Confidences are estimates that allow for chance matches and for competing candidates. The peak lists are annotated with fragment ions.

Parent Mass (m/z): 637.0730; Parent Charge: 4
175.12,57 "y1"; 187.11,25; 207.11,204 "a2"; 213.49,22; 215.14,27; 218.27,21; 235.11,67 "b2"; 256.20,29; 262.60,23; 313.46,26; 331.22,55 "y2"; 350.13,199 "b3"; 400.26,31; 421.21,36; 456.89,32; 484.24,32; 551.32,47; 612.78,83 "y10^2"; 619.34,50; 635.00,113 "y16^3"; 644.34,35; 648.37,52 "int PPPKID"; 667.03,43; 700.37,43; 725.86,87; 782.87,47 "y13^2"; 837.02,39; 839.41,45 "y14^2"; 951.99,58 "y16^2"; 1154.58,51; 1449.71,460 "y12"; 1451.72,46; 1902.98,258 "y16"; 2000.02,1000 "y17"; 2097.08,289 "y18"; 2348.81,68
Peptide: SFDVPPPKIDPKDEYSQVGDRR
P(correct): 99%
Precursor mass error: +0.8 ppm | Share of listed intensity explained: 79% | Bonds covered: 11 of 21 | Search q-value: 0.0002 | Precursor neutral mass: 2544.263 Da

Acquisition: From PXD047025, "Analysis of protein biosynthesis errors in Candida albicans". The material is from Candida albicans. The study develops mass spectrometry and bioinformatics pipelines to detect low-level amino acid misincorporation across the Candida albicans proteome. It compares a wild-type strain with an engineered strain that misincorporates leucine at high levels at CUG codons. Each lysate was split into 8 gel fractions, and the fractions were reinjected using exclusion lists. Glass-bead lysis, then 12% SDS-PAGE with 8 gel fractions per lane and in-gel tryptic digestion. C18 nanoLC with a 92 min gradient on a Q Exactive, DDA top-10 HCD. Reinjections used exclusion lists of the most abundant peptides. The sample: strain: T0; genotype: wild type; material: cells; medium: YPD; time: exponential phase (OD 1.0-1.5). Proteolysis was carried out with trypsin. Instrument | Q Exactive.